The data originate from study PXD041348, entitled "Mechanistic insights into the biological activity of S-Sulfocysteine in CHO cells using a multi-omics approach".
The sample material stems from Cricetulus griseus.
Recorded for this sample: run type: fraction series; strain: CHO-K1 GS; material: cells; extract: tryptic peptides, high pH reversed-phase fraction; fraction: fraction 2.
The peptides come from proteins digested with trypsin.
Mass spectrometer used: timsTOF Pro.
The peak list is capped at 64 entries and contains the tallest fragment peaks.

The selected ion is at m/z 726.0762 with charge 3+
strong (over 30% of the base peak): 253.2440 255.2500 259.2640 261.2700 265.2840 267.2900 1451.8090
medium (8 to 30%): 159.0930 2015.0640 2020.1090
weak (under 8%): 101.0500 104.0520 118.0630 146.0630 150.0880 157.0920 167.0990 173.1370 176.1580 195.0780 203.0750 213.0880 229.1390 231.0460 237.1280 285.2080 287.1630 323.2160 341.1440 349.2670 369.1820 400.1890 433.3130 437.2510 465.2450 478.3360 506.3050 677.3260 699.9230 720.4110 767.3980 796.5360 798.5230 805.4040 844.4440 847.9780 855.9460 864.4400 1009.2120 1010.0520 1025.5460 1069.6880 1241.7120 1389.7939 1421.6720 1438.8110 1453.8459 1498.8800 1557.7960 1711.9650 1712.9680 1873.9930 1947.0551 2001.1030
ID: (+304.21)-C(+57.02)PDTSLEDAK(+304.21)K(+304.21)
ID confidence: 30%
Assignments: y4 (1069.6880), y7++ (699.9230), y10 (1711.9650), b1 (465.2450), b3 (677.3260), y10-NH3++ (847.9780), a1 (437.2510), y10 13C (1712.9680)